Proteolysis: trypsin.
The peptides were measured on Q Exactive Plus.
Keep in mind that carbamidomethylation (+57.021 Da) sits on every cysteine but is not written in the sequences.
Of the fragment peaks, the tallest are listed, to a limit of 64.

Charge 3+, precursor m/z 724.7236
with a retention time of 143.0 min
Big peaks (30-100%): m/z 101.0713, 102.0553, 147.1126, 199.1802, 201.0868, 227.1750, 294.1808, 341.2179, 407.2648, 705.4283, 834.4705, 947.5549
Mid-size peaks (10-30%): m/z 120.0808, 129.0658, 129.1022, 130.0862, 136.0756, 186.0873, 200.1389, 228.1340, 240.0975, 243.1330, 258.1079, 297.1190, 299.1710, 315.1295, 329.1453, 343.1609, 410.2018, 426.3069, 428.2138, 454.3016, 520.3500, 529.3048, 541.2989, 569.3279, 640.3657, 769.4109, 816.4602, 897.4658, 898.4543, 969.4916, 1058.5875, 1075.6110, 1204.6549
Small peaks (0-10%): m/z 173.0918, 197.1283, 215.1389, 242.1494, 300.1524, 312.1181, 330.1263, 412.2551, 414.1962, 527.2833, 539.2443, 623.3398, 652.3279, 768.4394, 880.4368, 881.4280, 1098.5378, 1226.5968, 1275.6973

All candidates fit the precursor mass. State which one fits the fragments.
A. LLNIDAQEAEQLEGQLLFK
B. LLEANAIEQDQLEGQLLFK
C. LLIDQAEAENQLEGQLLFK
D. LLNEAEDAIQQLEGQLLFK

The peptide is LLNIDAQEAEQLEGQLLFK (A).

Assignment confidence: very strong
Explained peaks: y1 +K (147.11), y2 +F (294.18), y3 +L (407.26), y4 +L (520.35), y6 +GQ (705.43), y7 +E (834.47), y8 +L (947.55), y9 +Q (1075.61), y10 +E (1204.65), y11 +A (1275.70), b2 +LL (227.18), b3 +N (341.22), b4 +I (454.30), b5 +D (569.33), b6 +A (640.37), b8 +QE (897.47), y1-H2O (129.10), y1-NH3 (130.09), y7-H2O (816.46), y9-NH3 (1058.59), y9-H2O++ (529.30), b6-NH3 (623.34), b8-NH3 (880.44), a2 (199.18), a4 (426.31), int(EA-CO) (173.09), int(GQ) (186.09), int(LN-CO) (200.14), int(EA) (201.09), int(LE-CO) (215.14), int(LN) (228.13), int(QE-H2O) (240.10), int(QL) (242.15), int(LE) (243.13), int(QE) (258.11), int(GQL) (299.17), int(IDA) (300.15), int(EAE-H2O) (312.12), int(DAQ) (315.13), int(AQE) (329.15), int(EAE) (330.13), int(NID) (343.16), int(GQLL) (412.26), int(NIDA) (414.20), int(IDAQ) (428.21), imm Q (101.07), imm E (102.06), imm F (120.08)